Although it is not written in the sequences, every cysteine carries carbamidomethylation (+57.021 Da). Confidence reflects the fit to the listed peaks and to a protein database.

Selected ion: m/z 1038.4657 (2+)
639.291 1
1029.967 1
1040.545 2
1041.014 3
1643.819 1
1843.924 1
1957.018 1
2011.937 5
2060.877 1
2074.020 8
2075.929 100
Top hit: FVDM(+15.99)GHSAYQVSVCAFNK, 0.60; else something else, 0.40
What each peak is: 639.291 is y5 | 1029.967 is p-NH3^2+ | 2075.929 is p

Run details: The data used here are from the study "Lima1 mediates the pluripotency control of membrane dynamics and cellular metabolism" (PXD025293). This one is from Mus musculus. Protease: trypsin. The data come from timsTOF Pro. Processing: isotope clusters collapsed and converted to charge 1; other peaks left as measured.